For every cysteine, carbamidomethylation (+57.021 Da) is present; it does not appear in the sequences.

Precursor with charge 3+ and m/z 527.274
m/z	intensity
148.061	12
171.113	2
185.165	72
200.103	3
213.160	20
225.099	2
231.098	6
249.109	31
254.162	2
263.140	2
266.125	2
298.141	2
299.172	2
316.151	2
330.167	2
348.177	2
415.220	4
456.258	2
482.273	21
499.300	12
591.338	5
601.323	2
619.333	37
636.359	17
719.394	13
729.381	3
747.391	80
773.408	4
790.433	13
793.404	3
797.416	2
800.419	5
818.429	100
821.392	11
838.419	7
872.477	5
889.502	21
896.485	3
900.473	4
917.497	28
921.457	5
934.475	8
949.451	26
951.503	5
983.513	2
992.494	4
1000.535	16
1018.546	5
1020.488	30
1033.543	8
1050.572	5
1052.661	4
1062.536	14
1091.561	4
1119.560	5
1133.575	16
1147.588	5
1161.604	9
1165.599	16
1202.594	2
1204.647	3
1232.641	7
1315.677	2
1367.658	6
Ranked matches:
1. VISDPRIDHQAVTE (0.99)
Explained intensity: 45%
Bond coverage: 8 of 13
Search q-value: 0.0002
Source protein: Small ribosomal subunit protein uS2 (rps-0, P46769)
Precursor neutral mass: 1578.800 Da
Ions assigned:
747.391,int PRIDHQ
185.165,a2
619.333,int PRIDH
249.109,y2
482.273,int DPRI
213.160,b2
1165.599,y10
148.061,y1
1161.604,b10
1033.543,b9
1232.641,b11
1367.658,y12
231.098,y2-H2O
1147.588,y10-H2O
415.220,b4
896.485,b8
1204.647,a11
316.151,int ISD
299.172,int QAV
298.141,int ISD-H2O
330.167,y3-H2O
348.177,y3

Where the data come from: Sample from Caenorhabditis elegans. Recorded for this sample: strain: syp-4::ha(ie29); gfp::cosa-1(meIs8); genotype: HA-tagged SYP-4, GFP-tagged COSA-1; material: meiotic nuclei from germline; time: young adult (48 hours after L1); medium: peptone-enriched nematode growth medium with E. coli OP50; treatment: bait: anti-HA antibody (SYP-4::HA); extract: anti-HA immunoprecipitation, in-gel digestion. enzyme=chymotrypsin.